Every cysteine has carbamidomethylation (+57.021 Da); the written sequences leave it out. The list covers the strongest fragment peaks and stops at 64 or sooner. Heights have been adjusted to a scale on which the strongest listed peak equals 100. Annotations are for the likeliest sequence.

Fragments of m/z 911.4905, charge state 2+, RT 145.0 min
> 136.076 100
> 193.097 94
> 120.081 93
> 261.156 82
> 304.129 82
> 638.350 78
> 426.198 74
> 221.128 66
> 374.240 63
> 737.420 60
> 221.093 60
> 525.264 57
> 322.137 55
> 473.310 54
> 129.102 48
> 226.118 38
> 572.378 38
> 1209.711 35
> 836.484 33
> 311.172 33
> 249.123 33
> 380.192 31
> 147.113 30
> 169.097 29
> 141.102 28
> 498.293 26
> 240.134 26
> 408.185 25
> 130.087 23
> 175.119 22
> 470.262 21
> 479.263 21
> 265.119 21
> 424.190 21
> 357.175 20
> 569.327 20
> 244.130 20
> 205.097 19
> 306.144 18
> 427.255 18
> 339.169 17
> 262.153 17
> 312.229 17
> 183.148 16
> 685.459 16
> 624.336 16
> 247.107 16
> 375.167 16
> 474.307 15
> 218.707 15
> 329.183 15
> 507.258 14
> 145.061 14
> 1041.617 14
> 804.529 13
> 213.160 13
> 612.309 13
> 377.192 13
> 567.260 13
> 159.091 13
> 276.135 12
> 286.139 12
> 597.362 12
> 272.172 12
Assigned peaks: Imm-F (120.081); y1-H2O (129.102); y1-NH3 (130.087); Imm-Y (136.076); internal PA-CO (141.102); internal GS (145.061); y1 (147.113); internal PA (169.097); a2 (193.097); internal FG (205.097); internal VI (213.160); b2 (221.093); internal TF-CO (221.128); internal PAA (240.134); y2-NH3 (244.130); internal YT-H2O (247.107); internal TF (249.123); y2 (261.156); internal YT (265.119); internal ADV (286.139); b3-H2O (304.129); internal TFG (306.144); internal PAAA (311.172); internal VIV (312.229); b3 (322.137); internal AADV (357.175); y3 (374.240); internal PAAAD (426.198); internal DVIV (427.255); y4 (473.310); internal PAAADV (525.264); y5 (572.378); y6 (685.459); y10 (1041.617); y12 (1209.711)
Assignment: GYTFGSPAAADVIVVINK
Est. probability: 99%
Runners-up: none found
Molecular formula: C84H132N20O25 | Calculated mass: 1820.9672 Da | Intensity explained: 69% | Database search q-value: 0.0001 | Source protein: Lipoprotein (PMI0112, B4EU50) | Species: Proteus mirabilis | Observed mass: 1820.966 Da | Order taken from the database: G1-Y2, F4-S6, P7-A8, A9-V12

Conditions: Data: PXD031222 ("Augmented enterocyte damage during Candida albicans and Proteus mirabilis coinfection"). The study covers Candida albicans and Proteus mirabilis HI4320. Conditions of this sample: strain: HI4320; medium: KBM cell culture medium; treatment: none (unconditioned medium); time: 5 h. Digestion protease: trypsin. Mass spectrometer: Q Exactive HF.